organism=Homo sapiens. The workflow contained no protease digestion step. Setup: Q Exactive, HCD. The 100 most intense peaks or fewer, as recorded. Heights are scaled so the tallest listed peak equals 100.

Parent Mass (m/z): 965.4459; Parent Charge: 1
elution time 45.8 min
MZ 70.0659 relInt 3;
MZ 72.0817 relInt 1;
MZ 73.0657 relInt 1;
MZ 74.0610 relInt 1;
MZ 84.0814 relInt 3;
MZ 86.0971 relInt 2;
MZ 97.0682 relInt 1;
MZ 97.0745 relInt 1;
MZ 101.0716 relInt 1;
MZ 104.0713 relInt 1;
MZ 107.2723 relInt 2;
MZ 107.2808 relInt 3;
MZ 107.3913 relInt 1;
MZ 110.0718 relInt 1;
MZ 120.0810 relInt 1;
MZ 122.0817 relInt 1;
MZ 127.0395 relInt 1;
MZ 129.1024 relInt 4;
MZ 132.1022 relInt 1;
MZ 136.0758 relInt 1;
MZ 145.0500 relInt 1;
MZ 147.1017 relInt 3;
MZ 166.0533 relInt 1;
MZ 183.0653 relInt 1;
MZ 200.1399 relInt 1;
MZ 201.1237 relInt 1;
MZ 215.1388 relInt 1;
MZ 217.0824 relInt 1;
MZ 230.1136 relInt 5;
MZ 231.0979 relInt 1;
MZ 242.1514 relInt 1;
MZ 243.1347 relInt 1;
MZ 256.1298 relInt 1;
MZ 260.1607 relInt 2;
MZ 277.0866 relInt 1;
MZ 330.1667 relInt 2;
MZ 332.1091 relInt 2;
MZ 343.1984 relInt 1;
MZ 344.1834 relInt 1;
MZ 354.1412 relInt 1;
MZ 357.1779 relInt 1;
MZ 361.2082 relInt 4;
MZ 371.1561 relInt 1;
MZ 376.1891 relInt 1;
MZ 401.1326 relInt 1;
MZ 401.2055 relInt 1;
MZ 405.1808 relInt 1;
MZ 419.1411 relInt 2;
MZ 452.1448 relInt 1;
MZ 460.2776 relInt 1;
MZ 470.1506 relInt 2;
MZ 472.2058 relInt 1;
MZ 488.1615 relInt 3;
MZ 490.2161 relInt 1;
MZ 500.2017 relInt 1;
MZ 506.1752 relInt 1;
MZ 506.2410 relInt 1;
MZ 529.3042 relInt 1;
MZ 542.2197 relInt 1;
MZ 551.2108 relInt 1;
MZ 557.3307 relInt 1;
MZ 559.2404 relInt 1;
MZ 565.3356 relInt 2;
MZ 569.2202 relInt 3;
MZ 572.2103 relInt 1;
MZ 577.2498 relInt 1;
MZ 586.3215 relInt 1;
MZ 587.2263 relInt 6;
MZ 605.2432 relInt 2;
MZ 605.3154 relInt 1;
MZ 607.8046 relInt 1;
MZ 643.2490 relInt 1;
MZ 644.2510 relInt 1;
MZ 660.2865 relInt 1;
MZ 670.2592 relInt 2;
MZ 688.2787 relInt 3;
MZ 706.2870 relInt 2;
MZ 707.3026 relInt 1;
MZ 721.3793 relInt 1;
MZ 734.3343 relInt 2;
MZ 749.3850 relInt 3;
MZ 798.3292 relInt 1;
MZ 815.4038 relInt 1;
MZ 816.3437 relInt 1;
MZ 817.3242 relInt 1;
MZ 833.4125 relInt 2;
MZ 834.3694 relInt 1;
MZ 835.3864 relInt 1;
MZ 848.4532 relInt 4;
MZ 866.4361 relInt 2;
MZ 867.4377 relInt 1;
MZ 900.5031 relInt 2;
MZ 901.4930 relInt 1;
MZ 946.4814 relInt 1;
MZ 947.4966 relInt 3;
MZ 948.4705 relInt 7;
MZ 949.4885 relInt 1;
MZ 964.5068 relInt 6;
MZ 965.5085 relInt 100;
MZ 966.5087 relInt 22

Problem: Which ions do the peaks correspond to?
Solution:
72.0817  Imm-V
74.0610  Imm-T
86.0971  Imm-L/I
101.0716  Imm-Q
132.1022  y1
217.0824  b2
242.1514  y2-H2O
260.1607  y2
332.1091  b3
343.1984  y3-H2O
361.2082  y3
401.1326  b4-H2O
419.1411  b4
460.2776  y4
488.1615  b5-H2O
506.1752  b5
529.3042  y5-H2O
577.2498  a6
587.2263  b6-H2O
605.2432  b6
688.2787  b7-H2O
706.2870  b7
816.3437  b8-H2O
817.3242  b8-NH3

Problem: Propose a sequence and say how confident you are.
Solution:
  SEDSSVTQI [very high]

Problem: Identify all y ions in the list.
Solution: y1, y2, y3 and y4.

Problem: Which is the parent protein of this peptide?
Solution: Dolichyl-diphosphooligosaccharide--protein glycosyltransferase subunit 2 (RPN2, P04844), residues 117 to 125.

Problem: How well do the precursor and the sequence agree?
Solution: The calculated m/z is 965.4422, so the error is +3.8 ppm.

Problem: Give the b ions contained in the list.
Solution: b2, b3, b4, b5, b6 and b7.